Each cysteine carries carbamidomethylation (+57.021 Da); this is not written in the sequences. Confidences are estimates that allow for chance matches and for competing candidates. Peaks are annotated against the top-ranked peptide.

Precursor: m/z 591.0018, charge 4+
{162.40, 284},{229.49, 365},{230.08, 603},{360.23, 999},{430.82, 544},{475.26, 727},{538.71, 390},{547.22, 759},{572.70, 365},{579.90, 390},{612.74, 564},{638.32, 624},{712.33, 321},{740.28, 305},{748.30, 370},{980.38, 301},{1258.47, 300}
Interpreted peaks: {"y4": 360.23, "y5 +D": 475.26, "y6 +Y": 638.32, "b2 +ND": 230.08, "b7": 740.28, "b10^2 +THD": 547.22, "b11^2 +M": 612.74, "b14^2 +VGD": 748.30, "b10-NH3^2": 538.71}
Proposed sequence: NDSTHANTHDMVGDNNYDGGVK
Match probability: 90%
Mods: none
Formula: C94H141N31O39S
Monoisotopic mass: 2359.9724 Da
Mass error: +2.4 ppm
Matched intensity: 65%
Cleavages seen: 8 of 21
Order not fixed by the main ion series: N1-D2, S3-N7, T8-D10, V12-D14, G19-K22

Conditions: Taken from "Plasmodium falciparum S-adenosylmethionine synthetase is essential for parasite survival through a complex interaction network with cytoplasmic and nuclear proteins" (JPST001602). Experimental condition: organism: Plasmodium falciparum; strain: NF54; extract: streptavidin pull-down of biotinylated proteins; method: nanoLC-MS/MS Orbitrap Exploris 480 DDA positive mode. Proteolytic enzyme: trypsin. Precursors were fragmented using HCD.